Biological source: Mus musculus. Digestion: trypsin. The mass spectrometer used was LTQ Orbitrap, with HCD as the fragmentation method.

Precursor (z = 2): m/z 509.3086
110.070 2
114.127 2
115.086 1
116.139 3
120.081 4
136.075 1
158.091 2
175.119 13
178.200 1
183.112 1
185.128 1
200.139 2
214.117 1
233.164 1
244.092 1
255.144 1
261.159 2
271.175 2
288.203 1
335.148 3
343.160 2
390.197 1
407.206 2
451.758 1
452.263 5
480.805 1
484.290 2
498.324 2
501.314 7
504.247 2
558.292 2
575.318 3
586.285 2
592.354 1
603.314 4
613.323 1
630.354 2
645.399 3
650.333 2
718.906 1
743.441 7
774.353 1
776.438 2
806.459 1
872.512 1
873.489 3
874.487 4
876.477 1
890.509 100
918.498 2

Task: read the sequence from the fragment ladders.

Precursor m/z 509.3086 at 2+ works out to 1016.603 Da neutral mass.

y series, read from the C-terminus, beginning at water plus a proton (19.018):
y1 175.119: +156.101 = R
y2 288.203: +113.084 = L/I
y4 501.314: +213.111 = a gap that could be G + R, or N + V
y5 630.354: +129.040 = E
y6 743.441: +113.087 = L/I
y7 890.509: +147.068 = F
Last y -> MH+ (whole peptide): 127.10 = V with the terminal +28.03

These steps get as far as (+28.03)-VFLE[213.111]LR, leaving the gaps open. L stands for leucine or isoleucine, which have the same mass.

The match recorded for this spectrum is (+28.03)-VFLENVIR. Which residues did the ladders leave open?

213.111 = NV (calculated 213.111)
Calculated mass 1016.602 Da; observed 1016.603 Da.

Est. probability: 0.90
Peak labels:
Imm-F	120.081
y1-NH3	158.091
y1	175.119
int. NV	214.117
int. FL-CO	233.164
int. EN	244.092
int. FL	261.159
y2-NH3	271.175
y2	288.203
int. ENV	343.160
y4-NH3	484.290
y4	501.314
int. FLEN	504.247
y5	630.354
y6	743.441
y7-NH3	873.489
y7-NH3 13C	874.487
y7	890.509